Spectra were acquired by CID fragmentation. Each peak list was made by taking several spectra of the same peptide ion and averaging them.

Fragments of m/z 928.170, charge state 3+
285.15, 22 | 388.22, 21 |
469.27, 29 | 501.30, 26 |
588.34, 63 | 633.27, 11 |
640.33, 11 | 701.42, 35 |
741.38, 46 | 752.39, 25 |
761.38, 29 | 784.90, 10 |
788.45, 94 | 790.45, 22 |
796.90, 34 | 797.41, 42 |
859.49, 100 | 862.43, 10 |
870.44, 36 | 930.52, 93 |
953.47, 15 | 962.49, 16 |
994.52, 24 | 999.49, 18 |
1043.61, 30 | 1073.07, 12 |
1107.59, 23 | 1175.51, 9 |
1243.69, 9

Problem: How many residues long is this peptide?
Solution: 29 amino acid residues.

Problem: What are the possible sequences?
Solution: NGIAIGNTPGVLTETTAELAASLSLAAAR [99%]

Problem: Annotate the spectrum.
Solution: 285.15 is b3, 388.22 is y4, 469.27 is b5, 501.30 is y5, 588.34 is y6, 640.33 is b7, 701.42 is y7, 741.38 is b8, 788.45 is y8, 859.49 is y9, 930.52 is y10, 994.52 is b11, 1043.61 is y11, 1107.59 is b12, 1243.69 is y13

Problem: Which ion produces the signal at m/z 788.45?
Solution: Ion y8 is the peak at m/z 788.45: the last 8 residues (SLSLAAAR), charge 1+.

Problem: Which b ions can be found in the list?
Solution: b3, b5, b7, b8, b11 and b12.

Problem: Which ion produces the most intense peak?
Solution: The ion y9 accounts for m/z 859.49: the last 9 residues (ASLSLAAAR), charge 1+.